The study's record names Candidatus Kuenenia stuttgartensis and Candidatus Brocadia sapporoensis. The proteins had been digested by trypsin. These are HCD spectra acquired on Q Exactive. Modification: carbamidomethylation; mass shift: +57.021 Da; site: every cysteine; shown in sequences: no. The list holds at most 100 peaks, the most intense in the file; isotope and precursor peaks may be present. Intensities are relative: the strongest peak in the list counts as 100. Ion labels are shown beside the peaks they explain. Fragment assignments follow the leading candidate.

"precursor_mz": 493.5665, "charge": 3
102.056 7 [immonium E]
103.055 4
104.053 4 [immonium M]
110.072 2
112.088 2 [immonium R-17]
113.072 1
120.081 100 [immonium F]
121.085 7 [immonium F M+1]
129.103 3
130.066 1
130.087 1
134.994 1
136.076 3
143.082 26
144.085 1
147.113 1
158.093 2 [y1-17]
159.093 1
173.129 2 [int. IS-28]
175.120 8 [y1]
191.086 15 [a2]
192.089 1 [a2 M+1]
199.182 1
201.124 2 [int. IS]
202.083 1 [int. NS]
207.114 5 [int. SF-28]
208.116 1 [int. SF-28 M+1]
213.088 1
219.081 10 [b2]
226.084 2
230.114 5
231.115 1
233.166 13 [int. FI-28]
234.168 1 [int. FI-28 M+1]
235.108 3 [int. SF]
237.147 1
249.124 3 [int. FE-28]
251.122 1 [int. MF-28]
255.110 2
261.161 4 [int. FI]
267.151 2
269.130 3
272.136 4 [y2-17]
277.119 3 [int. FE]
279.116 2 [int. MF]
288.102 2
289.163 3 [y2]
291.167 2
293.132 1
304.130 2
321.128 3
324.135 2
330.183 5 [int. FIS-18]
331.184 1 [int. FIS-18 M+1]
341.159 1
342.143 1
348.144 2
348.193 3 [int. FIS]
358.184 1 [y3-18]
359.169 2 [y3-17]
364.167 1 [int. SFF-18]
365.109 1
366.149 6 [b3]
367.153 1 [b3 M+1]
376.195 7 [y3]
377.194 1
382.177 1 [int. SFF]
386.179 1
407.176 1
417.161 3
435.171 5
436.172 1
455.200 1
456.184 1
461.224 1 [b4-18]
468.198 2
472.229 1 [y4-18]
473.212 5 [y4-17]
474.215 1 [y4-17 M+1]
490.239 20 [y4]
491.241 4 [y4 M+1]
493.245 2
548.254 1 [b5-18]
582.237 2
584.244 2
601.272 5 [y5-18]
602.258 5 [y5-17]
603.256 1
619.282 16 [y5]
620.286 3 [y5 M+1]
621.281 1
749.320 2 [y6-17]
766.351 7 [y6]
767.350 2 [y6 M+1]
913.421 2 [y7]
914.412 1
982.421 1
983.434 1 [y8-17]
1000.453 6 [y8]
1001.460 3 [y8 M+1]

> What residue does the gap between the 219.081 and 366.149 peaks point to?
The gap comes to 147.068. The residue that fits is phenylalanine (F), residue mass 147.068.

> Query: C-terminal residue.
Arginine [R].

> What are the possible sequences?
1. SMFISFFENSNR [very strong, 99%]

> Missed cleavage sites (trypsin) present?
No missed sites.